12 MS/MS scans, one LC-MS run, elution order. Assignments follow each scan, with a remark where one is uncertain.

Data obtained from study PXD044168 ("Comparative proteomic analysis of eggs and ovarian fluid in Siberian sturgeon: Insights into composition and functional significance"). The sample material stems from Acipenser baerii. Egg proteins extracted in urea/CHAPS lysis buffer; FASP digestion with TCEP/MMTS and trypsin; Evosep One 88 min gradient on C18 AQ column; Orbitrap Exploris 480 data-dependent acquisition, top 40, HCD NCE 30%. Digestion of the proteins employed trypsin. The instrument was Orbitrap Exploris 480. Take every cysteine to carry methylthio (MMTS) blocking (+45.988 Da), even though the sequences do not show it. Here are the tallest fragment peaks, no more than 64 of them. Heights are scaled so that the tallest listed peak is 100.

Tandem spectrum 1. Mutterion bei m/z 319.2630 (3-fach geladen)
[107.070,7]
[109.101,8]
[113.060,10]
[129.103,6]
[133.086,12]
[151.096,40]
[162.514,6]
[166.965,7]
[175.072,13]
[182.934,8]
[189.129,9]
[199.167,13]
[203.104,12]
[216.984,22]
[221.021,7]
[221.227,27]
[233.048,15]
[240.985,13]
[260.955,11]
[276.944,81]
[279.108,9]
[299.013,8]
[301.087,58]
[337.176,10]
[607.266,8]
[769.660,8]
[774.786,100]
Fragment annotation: no assignments
Best hit: none found
Measured neutral mass: 954.767 Da

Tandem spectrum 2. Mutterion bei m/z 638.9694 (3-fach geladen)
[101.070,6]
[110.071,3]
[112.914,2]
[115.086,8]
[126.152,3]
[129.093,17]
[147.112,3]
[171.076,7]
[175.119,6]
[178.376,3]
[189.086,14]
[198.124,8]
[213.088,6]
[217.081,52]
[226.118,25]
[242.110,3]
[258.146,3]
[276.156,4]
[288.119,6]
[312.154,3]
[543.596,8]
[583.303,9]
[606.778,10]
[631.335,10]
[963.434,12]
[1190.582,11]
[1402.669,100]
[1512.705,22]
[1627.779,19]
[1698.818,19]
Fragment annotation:
Q immonium 101.070
y1 147.112
a2 189.086
internal-PQ-CO 198.124
internal-PD 213.088
b2 217.081
internal-PQ 226.118
y2-H2O 258.146
y2 276.156
b3 288.119
internal-PDV 312.154
y8 963.434
y10 1190.582
y12 1402.669
y13-H2O 1512.705
y14 1627.779
y15 1698.818
Best hit: TDAPQPDVKDDAEEKEK
Confidence: 0.90
Close rivals: -
Elemental formula: C79H127N21O34 | Monoisotopic mass: 1913.8854 Da | Measured neutral mass: 1913.886 Da

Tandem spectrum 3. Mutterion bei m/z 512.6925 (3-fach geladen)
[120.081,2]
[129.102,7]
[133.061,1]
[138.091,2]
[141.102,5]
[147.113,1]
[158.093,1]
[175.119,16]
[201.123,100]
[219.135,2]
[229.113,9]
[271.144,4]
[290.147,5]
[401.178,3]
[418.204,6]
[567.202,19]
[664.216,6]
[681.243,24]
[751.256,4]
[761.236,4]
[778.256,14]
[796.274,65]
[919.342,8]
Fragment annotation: no assignments
Best hit: no peptide assigned
Measured neutral mass: 1535.056 Da

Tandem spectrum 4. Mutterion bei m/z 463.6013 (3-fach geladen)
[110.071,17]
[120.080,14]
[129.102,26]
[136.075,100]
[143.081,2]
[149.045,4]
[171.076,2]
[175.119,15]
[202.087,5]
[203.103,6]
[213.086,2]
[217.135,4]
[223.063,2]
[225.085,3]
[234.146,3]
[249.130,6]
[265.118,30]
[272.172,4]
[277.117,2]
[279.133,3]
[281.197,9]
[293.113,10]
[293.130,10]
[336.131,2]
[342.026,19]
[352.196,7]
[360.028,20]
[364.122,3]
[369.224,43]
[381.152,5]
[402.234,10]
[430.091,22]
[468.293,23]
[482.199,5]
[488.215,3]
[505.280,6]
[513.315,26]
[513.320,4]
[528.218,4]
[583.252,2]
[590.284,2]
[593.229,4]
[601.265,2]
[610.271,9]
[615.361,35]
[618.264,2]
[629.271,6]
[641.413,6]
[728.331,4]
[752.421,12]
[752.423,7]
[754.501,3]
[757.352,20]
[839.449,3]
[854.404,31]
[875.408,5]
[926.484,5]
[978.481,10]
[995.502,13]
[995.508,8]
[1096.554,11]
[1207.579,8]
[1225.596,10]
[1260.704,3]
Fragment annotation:
Y immonium 136.075
b3-H2O^2+ 171.076
y1 175.119
y4 513.315
y5 641.413
y6 754.501
y10 1260.704
Best hit: KDDLYIKPIQR
Confidence: 0.55
Close rivals: -
Measured neutral mass: 1387.782 Da

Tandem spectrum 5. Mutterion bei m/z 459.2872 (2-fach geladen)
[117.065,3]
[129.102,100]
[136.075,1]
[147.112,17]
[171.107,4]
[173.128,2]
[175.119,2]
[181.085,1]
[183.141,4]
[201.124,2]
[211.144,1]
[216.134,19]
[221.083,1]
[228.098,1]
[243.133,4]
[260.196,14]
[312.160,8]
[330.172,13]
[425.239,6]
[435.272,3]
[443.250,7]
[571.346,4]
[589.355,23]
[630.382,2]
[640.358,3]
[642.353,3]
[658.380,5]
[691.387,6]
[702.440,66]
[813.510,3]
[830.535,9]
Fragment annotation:
y1-H2O 129.102
y1 147.112
internal-SI-CO 173.128
internal-SI 201.124
b2 216.134
internal-IE 243.133
y2 260.196
internal-IESI 443.250
y5-H2O 571.346
y5 589.355
a6 630.382
b6 658.380
y6 702.440
y7-NH3 813.510
y7 830.535
Best hit: SKIESILK
Confidence: 0.85
Close rivals: -
Elemental formula: C41H76N10O13 | Monoisotopic mass: 916.5593 Da | Measured neutral mass: 916.560 Da

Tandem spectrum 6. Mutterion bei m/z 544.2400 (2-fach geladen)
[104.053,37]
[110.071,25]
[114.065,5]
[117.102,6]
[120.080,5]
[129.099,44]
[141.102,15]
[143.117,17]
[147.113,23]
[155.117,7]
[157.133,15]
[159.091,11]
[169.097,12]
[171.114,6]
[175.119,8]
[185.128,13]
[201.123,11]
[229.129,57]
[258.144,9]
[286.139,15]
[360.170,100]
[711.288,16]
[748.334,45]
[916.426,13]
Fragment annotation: no assignments
Best hit: none found
Measured neutral mass: 1086.465 Da

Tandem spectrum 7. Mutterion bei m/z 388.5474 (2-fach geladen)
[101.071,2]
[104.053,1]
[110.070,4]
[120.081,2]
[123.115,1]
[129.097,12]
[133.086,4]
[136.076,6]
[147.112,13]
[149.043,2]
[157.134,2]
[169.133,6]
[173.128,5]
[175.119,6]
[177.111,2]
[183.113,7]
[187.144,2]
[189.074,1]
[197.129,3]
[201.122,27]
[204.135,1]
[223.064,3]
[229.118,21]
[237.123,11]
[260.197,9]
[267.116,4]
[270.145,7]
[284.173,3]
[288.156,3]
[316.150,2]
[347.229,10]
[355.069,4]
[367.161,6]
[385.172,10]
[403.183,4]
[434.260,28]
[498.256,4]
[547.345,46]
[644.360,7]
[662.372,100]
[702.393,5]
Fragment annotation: no assignments
Best hit: none found
Measured neutral mass: 775.080 Da

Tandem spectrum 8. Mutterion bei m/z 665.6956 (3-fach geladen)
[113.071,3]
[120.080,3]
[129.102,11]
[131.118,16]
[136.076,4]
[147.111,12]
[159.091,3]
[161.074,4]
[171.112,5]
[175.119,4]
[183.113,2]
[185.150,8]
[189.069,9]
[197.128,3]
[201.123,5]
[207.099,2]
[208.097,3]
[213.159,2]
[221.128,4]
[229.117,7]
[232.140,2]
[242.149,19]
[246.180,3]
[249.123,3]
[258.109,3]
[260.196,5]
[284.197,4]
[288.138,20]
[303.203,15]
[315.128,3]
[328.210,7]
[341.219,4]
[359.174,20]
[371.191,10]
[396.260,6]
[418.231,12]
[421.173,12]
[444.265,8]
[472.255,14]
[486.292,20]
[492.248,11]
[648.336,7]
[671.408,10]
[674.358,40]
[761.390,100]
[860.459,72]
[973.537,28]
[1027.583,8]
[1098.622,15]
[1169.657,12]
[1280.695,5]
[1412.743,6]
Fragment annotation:
y1-H2O 129.102
y1 147.111
b2 242.149
y2 260.196
b3 371.191
y4 486.292
y6 671.408
y9 1027.583
y10 1098.622
y11 1169.657
y12-NH3 1280.695
y13 1412.743
Best hit: LQEVLDQAAENLGKPELK
Confidence: 0.99
Close rivals: -
Elemental formula: C87H147N23O30 | Monoisotopic mass: 1994.0684 Da | Measured neutral mass: 1994.065 Da

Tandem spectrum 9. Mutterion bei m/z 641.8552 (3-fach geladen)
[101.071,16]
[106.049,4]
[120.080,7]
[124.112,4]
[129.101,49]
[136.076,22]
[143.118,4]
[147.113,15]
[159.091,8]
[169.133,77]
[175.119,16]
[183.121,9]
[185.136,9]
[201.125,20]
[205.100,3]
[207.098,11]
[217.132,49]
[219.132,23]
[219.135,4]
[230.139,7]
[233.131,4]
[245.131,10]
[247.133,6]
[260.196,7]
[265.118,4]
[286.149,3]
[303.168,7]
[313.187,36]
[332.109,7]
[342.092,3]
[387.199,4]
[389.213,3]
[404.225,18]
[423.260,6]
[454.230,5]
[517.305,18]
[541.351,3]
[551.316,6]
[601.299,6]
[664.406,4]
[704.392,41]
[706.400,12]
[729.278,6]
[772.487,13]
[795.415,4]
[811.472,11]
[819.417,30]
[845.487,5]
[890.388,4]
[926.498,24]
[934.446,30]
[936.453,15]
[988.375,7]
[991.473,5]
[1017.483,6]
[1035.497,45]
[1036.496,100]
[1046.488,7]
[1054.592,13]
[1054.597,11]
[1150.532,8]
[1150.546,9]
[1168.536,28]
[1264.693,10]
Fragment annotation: no assignments
Best hit: not identified
Measured neutral mass: 1922.544 Da
Part of the spectrum fits: EVKDFIQYLK/2 at m/z 641.86, with y1 147.113, y2 260.196, y3 423.260, y4 551.316, y5 664.406, y6 811.472, y7 926.498, y8 1054.592

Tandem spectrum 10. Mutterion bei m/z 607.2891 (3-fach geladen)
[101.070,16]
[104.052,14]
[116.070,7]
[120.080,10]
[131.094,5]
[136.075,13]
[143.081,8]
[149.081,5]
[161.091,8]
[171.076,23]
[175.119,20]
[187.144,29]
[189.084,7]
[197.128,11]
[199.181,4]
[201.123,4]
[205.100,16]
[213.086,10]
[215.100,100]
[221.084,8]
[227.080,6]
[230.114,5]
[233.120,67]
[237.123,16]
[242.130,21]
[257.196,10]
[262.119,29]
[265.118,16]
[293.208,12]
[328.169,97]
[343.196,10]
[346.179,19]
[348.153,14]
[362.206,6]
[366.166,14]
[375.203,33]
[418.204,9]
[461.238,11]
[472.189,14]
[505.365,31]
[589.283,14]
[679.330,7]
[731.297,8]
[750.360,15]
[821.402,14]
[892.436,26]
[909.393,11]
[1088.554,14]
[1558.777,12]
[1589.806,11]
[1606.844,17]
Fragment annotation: no assignments
Best hit: none found
Measured neutral mass: 1818.845 Da
Part of the spectrum fits: STAPDMQPVAAACNVAVK/3 at m/z 606.96, with y6 679.330, y7 750.360, y8 821.402, y9 892.436, y11 1088.554

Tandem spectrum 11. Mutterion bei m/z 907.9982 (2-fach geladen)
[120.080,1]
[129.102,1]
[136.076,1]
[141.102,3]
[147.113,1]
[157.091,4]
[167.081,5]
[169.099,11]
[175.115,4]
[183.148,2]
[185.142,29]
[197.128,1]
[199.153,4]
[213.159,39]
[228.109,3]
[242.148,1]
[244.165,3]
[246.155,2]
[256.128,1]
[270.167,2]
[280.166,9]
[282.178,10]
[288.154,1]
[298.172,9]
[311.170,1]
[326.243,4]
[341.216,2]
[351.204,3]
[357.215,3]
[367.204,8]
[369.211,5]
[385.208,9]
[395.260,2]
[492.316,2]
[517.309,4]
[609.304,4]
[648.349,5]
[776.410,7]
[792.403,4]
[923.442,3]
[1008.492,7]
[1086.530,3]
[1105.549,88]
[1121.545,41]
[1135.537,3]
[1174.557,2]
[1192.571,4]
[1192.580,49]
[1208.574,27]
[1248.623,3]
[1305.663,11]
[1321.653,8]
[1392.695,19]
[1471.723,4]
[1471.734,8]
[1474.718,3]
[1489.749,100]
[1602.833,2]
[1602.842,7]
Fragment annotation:
b2 213.159
y2 246.155
internal-SLS 288.154
b3 326.243
internal-PSLS 385.208
b5-H2O 492.316
y5 517.309
y6 648.349
y7 776.410
y9 1008.492
y10 1105.549
y11 1192.580
y12 1305.663
y13 1392.695
y14-H2O 1471.734
y14 1489.749
y15 1602.833
Best hit: VLLPSLSPTMQMGTIAR
Confidence: 0.99
Close rivals: -
Elemental formula: C79H139N21O23S2 | Monoisotopic mass: 1813.9794 Da | Measured neutral mass: 1813.982 Da

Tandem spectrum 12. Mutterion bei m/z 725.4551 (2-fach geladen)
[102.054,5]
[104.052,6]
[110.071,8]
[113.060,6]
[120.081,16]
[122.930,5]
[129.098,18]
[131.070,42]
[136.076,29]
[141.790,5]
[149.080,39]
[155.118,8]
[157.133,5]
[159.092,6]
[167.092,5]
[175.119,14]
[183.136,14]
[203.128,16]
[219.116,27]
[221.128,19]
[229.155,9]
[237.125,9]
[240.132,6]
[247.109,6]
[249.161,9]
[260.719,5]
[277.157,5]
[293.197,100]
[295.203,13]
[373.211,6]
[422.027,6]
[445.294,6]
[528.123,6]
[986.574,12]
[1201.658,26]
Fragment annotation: no assignments
Best hit: unidentified
Measured neutral mass: 1448.896 Da